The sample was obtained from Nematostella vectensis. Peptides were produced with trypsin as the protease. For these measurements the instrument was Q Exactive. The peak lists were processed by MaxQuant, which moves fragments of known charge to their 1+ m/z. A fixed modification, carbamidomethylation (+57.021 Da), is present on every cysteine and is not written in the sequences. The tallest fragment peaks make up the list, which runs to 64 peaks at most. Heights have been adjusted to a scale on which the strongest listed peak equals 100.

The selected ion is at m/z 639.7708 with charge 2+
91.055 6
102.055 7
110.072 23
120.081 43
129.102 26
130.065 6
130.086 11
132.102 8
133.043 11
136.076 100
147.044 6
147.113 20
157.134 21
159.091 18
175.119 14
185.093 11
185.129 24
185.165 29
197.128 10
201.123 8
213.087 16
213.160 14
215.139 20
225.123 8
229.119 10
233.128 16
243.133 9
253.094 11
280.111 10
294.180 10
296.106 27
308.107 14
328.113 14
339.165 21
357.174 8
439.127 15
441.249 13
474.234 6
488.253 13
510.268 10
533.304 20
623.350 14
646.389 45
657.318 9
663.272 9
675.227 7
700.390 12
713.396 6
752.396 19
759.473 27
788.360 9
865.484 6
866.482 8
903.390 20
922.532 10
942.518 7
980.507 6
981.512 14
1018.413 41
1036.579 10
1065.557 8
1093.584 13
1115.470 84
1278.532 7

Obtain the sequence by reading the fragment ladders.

Precursor at m/z 639.7708 and 2+, hence neutral mass 1277.527 Da.

Take water plus a proton (19.018) as the start and read the y series from the C-terminus:
y1 147.113: +128.095 = K
y2 294.180: +147.067 = F
y3 441.249: +147.069 = F
y5 657.318: +216.069 = possibly D + T, or E + S (order not shown)
y6 788.360: +131.042 = M
y7 903.390: +115.030 = D
y8 1018.413: +115.023 = D
y9 1115.470: +97.057 = P
From the final y ion to the full peptide (MH+): 163.06 = Y

So far the sequence reads YPDDM<216.069>FFK, with masses in place of the unread parts.

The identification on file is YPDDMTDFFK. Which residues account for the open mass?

216.069 = TD (calculated 216.075)
Whole peptide: calculated 1277.527 Da, measured 1277.527.

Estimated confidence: confident, 99%
Matched peaks:
120.081: imm F
129.102: y1-H2O
130.086: y1-NH3
136.076: imm Y
147.113: y1
233.128: a2
294.180: y2
328.113: int. PDD
441.249: y3
657.318: y5
675.227: int. PDDMTD
788.360: y6
903.390: y7
1018.413: y8
1115.470: y9
1278.532: p